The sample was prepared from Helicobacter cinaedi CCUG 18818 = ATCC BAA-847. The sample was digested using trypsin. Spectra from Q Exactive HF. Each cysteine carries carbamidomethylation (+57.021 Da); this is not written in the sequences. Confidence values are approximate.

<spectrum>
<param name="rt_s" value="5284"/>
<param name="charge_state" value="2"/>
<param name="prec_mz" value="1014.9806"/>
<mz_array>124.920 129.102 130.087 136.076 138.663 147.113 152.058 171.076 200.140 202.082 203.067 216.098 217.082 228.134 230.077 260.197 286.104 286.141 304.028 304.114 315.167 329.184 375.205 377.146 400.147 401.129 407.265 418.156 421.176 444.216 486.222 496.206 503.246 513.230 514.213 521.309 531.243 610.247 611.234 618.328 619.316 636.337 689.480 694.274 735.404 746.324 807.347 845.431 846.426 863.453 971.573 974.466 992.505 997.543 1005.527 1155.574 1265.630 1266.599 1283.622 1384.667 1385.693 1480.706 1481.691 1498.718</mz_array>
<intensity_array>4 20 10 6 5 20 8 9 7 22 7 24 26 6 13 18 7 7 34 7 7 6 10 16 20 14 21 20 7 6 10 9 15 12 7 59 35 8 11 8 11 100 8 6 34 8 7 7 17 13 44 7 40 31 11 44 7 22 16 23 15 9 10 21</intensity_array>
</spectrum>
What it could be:
* TDSNLNTQYEQVN[+0.9840]NFLK, 90%
* TDSNLNTQYEQVNN[+0.9840]FLK, 5%
These differ only in where the modification sits.
PTMs: deamidation on N13 | Calculated mass: 2027.9436 Da | Precursor mass error: +1.5 ppm | Explained intensity: 70% | Source protein: MotA/TolQ/ExbB proton channel domain-containing protein (HCBAA847_1200, A0AAI8MNA7) | Position in protein: 509-525 | Species: Helicobacter cinaedi | Order not shown by the fragments: T1-D2, E10-Q11
Peak identities (first sequence):
- y1 +K, 147.113
- y2 +L, 260.197
- y3 +F, 407.265
- y4 +N, 521.309
- y5 +N[+0.9840], 636.337
- y6 +V, 735.404
- y8 +EQ, 992.505
- y9 +Y, 1155.574
- y10 +Q, 1283.622
- y11 +T, 1384.667
- y12 +N, 1498.718
- b2 +TD, 217.082
- b3 +S, 304.114
- b4 +N, 418.156
- b5 +L, 531.243
- y1-H2O, 129.102
- y1-NH3, 130.087
- y10-NH3, 1266.599
- y12-H2O, 1480.706
- y12-NH3, 1481.691
- b3-H2O, 286.104
- b4-H2O, 400.147
- b4-NH3, 401.129
- b5-H2O, 513.230
- b5-NH3, 514.213
- a5, 503.246
- internal NL-CO, 200.140
- internal SN, 202.082
- internal DS, 203.067
- internal NT, 216.098
- internal NL, 228.134
- internal N[+0.9840]N, 230.077
- internal SNL, 315.167
- internal LNT, 329.184
- internal NFL, 375.205
- internal N[+0.9840]NF, 377.146
- immonium Y, 136.076